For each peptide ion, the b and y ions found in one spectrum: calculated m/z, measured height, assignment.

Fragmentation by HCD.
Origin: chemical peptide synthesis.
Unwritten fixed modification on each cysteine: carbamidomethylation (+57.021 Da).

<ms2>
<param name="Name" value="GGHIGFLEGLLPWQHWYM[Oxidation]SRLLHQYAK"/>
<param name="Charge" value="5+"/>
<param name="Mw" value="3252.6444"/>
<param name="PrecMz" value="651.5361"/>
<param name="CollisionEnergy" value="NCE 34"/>
<mzs>147.113 218.150 252.109 255.140 285.145 365.193 381.213 422.215 434.719 491.261 509.272 569.283 646.331 682.367 688.340 713.369 720.691 758.386 806.409 811.410 815.088 868.431 874.938 938.967 981.515 1032.007 1080.533</mzs>
<intensities>26 11 17 5 5 12 13 15 7 11 9 63 11 40 19 9 100 21 19 13 8 33 24 13 24 8 21</intensities>
<annotation>"y1" "y2" "b3" "y4++" "b6++" "b4" "y3" "b5" "b9++" "b10++" "y4" "b6" "y5" "b7" "y15+++" "y11++" "y16+++" "y17+++" "y12++" "b8" "y19+++" "b9" "y13++" "y14++" "b10" "y15++" "y16++"</annotation>
</ms2>

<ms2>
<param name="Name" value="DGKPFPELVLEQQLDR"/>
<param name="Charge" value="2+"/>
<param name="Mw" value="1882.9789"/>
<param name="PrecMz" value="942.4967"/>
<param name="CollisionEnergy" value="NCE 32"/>
<mzs>175.119 545.272 659.347 670.364 788.390 792.425 901.474 1000.542 1113.626 1339.722 1486.790 1583.843</mzs>
<intensities>18 26 10 28 17 9 34 16 24 100 14 74</intensities>
<annotation>"y1" "b5" "y5" "y11++" "y6" "y13++" "y7" "y8" "y9" "y11" "y12" "y13"</annotation>
</ms2>

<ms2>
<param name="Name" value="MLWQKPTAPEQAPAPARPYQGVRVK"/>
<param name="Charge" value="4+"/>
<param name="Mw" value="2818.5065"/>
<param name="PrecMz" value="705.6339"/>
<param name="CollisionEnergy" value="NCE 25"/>
<mzs>245.132 424.251 431.211 443.236 480.281 503.960 559.270 591.802 622.011 625.330 635.873 645.690 655.832 671.391 691.350 711.724 719.917 754.422 755.436 797.108 819.465 859.135 883.987 896.829 932.513 956.502 1067.082 1182.598 1381.693</mzs>
<intensities>6 3 3 1 18 3 3 1 14 1 11 1 9 3 14 2 100 5 15 2 8 11 3 1 2 10 2 2 3</intensities>
<annotation>"b2" "y11+++" "b3" "b7++" "y13+++" "y14+++" "b4" "b10++" "y17+++" "b17+++" "y11++" "y18+++" "b11++" "y12++" "b12++" "y20+++" "y13++" "y21+++" "y14++" "y22+++" "y15++" "y23+++" "y16++" "y24+++" "y17++" "b8" "y20++" "b10" "b12"</annotation>
</ms2>

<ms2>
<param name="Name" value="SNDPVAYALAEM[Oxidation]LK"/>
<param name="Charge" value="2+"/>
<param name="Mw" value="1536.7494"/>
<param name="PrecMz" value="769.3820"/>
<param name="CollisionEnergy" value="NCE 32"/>
<mzs>147.113 202.082 260.197 317.109 407.232 414.162 513.230 536.275 584.267 607.312 611.331 720.396 747.331 791.433 818.368 931.452 954.496 1025.534 1124.602 1221.655 1336.682</mzs>
<intensities>17 60 13 80 29 28 14 30 28 58 22 52 12 84 8 2 89 100 19 37 8</intensities>
<annotation>"y1" "b2" "y2" "b3" "y3" "b4" "b5" "y4" "b6" "y5" "y11++" "y6" "b7" "y7" "b8" "b9" "y8" "y9" "y10" "y11" "y12"</annotation>
</ms2>

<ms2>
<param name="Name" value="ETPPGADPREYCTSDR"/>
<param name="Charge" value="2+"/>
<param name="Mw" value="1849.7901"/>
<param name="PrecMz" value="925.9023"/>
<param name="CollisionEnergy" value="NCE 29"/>
<mzs>175.119 592.262 668.289 781.333 801.320 810.857 861.381 930.362 1050.485 1183.516 1676.686</mzs>
<intensities>7 100 2 1 1 7 5 1 1 5 1</intensities>
<annotation>"y1" "y9++" "b7" "b14++" "y6" "y14++" "y15++" "y7" "b10" "y9" "b15"</annotation>
</ms2>

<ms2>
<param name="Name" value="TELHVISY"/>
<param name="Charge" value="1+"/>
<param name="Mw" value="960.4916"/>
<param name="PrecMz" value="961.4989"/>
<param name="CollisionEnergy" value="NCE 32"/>
<mzs>231.098 269.113 344.182 481.241 580.309 618.325 693.393 780.425</mzs>
<intensities>7 3 3 100 71 6 19 6</intensities>
<annotation>"b2" "y2" "b3" "b4" "b5" "y5" "b6" "b7"</annotation>
</ms2>

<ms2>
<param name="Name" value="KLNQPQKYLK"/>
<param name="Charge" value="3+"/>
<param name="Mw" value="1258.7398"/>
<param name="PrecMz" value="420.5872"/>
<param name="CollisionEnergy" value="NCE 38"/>
<mzs>147.113 242.186 260.197 291.174 340.211 356.229 388.737 423.260 484.288 509.788 551.355 566.330 581.341 679.414 709.399 776.466 1018.568</mzs>
<intensities>100 28 56 2 9 40 14 64 19 3 37 3 10 15 11 66 3</intensities>
<annotation>"y1" "b2" "y2" "b5++" "y5++" "b3" "y6++" "y3" "b4" "y8++" "y4" "y9++" "b5" "y5" "b6" "y6" "y8"</annotation>
</ms2>

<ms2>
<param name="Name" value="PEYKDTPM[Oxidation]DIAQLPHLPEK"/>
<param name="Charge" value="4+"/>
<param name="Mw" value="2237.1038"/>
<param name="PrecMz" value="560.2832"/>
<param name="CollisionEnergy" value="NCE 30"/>
<mzs>147.113 187.108 227.103 312.179 360.706 367.671 373.208 390.166 417.248 486.292 489.715 502.266 516.795 518.261 535.948 547.229 573.338 574.291 584.947 603.771 616.989 622.642 623.351 630.851 639.290 671.343 698.007 703.319 714.358 720.404 734.336 833.488 1032.584</mzs>
<intensities>51 10 61 5 78 8 51 5 8 30 23 48 26 14 12 46 19 8 20 24 10 13 21 22 37 56 32 34 21 100 21 12 14</intensities>
<annotation>"y1" "y3++" "b2" "y5++" "y6++" "b6++" "y3" "b3" "y7++" "y4" "b8++" "y13+++" "y9++" "b4" "y14+++" "b9++" "y10++" "y15+++" "b15+++" "b10++" "y16+++" "b16+++" "y5" "y11++" "b11++" "y17+++" "b18+++" "b12++" "y18+++" "y6" "b6" "y7" "y9"</annotation>
</ms2>